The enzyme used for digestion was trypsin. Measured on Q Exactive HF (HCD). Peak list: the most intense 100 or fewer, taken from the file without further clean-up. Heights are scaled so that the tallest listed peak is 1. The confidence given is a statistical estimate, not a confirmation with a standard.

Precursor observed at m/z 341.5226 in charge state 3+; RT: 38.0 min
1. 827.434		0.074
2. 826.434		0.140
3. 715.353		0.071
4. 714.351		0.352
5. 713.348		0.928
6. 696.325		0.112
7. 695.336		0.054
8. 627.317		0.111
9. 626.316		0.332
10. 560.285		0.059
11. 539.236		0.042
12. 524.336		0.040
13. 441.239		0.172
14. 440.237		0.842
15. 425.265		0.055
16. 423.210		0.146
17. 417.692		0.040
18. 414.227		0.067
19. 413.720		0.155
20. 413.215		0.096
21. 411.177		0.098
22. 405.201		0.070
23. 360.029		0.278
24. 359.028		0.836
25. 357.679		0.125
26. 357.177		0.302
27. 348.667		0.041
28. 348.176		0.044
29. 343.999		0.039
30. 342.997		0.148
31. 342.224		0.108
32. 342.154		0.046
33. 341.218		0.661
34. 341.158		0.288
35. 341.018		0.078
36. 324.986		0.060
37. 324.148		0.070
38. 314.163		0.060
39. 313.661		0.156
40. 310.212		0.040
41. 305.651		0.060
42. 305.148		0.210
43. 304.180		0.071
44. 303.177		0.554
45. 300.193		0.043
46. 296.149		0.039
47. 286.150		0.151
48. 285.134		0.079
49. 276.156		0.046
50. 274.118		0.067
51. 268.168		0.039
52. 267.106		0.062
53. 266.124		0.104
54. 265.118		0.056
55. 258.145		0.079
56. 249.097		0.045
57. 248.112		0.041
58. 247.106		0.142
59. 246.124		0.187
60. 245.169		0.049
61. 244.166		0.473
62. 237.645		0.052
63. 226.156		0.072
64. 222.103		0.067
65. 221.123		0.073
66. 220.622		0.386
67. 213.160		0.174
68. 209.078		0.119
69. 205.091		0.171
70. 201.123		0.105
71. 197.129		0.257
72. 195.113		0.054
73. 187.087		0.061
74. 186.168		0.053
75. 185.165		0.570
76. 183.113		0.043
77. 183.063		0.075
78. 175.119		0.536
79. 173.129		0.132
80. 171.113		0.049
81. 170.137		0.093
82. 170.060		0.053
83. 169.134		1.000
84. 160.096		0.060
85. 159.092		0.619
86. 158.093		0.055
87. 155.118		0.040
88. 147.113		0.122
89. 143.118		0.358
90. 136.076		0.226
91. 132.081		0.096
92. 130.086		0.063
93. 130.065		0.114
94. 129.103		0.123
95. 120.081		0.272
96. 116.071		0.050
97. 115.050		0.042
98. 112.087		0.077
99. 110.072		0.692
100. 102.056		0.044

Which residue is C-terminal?
R = arginine.

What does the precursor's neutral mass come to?
The calculation (m/z − 1.00728) × 3 returns 1021.546 Da.

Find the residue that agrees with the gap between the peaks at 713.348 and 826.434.
gap=113.086; residue=leucine or isoleucine (L/I); residue mass=113.084

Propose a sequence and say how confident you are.
PVLSWHQR
Confidence in the match: 0.99
Alternative assignments: none

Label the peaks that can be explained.
175.119 (y1) | 303.177 (y2) | 440.237 (y3) | 220.622 (y3^2) | 626.316 (y4) | 313.661 (y4^2) | 713.348 (y5) | 357.177 (y5^2) | 826.434 (y6) | 413.720 (y6^2) | 197.129 (b2) | 310.212 (b3) | 158.093 (y1-NH3) | 286.150 (y2-NH3) | 423.210 (y3-NH3) | 305.148 (y4-NH3^2) | 695.336 (y5-H2O) | 696.325 (y5-NH3) | 348.176 (y5-H2O^2) | 348.667 (y5-NH3^2) | 169.134 (a2) | 173.129 (internal-LS-CO) | 183.113 (internal-LS-H2O) | 185.165 (internal-VL-CO) | 201.123 (internal-LS) | 213.160 (internal-VL) | 246.124 (internal-SW-CO) | 266.124 (internal-HQ) | 274.118 (internal-SW) | 296.149 (internal-WH-CO) | 300.193 (internal-VLS) | 324.148 (internal-WH) | 411.177 (internal-SWH) | 539.236 (internal-SWHQ) | 110.072 (immonium H) | 112.087 (immonium R-NH3) | 159.092 (immonium W) | 160.096 (immonium W isotope) | 170.137 (a2 isotope) | 186.168 (internal-VL-CO isotope) | 221.123 (y3^2 isotope) | 304.180 (y2 isotope) | 305.651 (y4-NH3^2 isotope) | 314.163 (y4^2 isotope) | 357.679 (y5^2 isotope) | 441.239 (y3 isotope) | 627.317 (y4 isotope) | 714.351 (y5 isotope) | 715.353 (y5 2nd isotope) | 827.434 (y6 isotope)

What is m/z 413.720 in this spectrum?
The annotation at m/z 413.720 is y6^2, which stands for the last 6 residues (LSWHQR), charge 2+.

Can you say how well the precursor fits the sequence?
Taking 341.5225 as the calculated m/z, the error equals +0.2 ppm.